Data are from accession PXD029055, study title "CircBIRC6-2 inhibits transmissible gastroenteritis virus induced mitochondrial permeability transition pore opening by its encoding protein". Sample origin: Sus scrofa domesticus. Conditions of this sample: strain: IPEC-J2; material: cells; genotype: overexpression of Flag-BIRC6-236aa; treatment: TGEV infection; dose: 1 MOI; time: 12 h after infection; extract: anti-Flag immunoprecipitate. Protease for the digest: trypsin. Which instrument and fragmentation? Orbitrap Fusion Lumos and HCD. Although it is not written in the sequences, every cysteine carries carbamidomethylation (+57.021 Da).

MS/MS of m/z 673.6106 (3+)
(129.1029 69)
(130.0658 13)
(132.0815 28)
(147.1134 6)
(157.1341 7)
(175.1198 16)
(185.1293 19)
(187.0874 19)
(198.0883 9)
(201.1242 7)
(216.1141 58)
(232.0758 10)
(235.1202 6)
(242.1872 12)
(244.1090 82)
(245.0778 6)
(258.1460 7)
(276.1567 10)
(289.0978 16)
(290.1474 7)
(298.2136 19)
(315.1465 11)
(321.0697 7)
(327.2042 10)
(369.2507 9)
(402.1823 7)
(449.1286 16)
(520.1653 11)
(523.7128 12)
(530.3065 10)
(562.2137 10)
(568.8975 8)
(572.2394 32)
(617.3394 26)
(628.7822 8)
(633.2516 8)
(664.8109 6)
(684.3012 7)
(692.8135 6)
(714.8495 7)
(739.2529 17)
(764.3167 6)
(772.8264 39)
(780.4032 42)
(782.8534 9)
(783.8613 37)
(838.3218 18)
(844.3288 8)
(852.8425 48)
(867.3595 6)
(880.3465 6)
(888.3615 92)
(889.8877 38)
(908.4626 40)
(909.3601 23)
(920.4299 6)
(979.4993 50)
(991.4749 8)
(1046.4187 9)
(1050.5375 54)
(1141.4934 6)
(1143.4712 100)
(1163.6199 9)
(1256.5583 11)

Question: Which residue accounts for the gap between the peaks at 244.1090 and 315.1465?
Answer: The interval measures 71.0375 and matches alanine (A), residue mass 71.0371.

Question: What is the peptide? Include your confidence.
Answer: GWACCQLPHAVCCEDR
Assignment confidence: almost certain, 99%

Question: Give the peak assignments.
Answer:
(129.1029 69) [n/a]
(130.0658 13) [n/a]
(132.0815 28) [n/a]
(147.1134 6) [n/a]
(157.1341 7) [n/a]
(175.1198 16) [y(1)]
(185.1293 19) [n/a]
(187.0874 19) [n/a]
(198.0883 9) [n/a]
(201.1242 7) [n/a]
(216.1141 58) [a(2)]
(232.0758 10) [int AC]
(235.1202 6) [int PH]
(242.1872 12) [n/a]
(244.1090 82) [b(2)]
(245.0778 6) [int ED]
(258.1460 7) [n/a]
(276.1567 10) [n/a]
(289.0978 16) [int CQ]
(290.1474 7) [y(2)]
(298.2136 19) [n/a]
(315.1465 11) [b(3)]
(321.0697 7) [int CC]
(327.2042 10) [n/a]
(369.2507 9) [n/a]
(402.1823 7) [int CQL]
(449.1286 16) [int CCQ]
(520.1653 11) [int ACCQ]
(523.7128 12) [y(8)^2]
(530.3065 10) [n/a]
(562.2137 10) [int CCQL]
(568.8975 8) [y(13)^3]
(572.2394 32) [y(9)^2]
(617.3394 26) [n/a]
(628.7822 8) [y(10)^2]
(633.2516 8) [n/a]
(664.8109 6) [n/a]
(684.3012 7) [y(11)-NH3^2]
(692.8135 6) [y(11)^2]
(714.8495 7) [n/a]
(739.2529 17) [y(5)]
(764.3167 6) [y(12)-NH3^2]
(772.8264 39) [y(12)^2]
(780.4032 42) [n/a]
(782.8534 9) [n/a]
(783.8613 37) [n/a]
(838.3218 18) [y(6)]
(844.3288 8) [y(13)-NH3^2]
(852.8425 48) [y(13)^2]
(867.3595 6) [n/a]
(880.3465 6) [n/a]
(888.3615 92) [y(14)^2]
(889.8877 38) [n/a]
(908.4626 40) [n/a]
(909.3601 23) [y(7)]
(920.4299 6) [n/a]
(979.4993 50) [n/a]
(991.4749 8) [n/a]
(1046.4187 9) [y(8)]
(1050.5375 54) [n/a]
(1141.4934 6) [n/a]
(1143.4712 100) [y(9)]
(1163.6199 9) [n/a]
(1256.5583 11) [y(10)]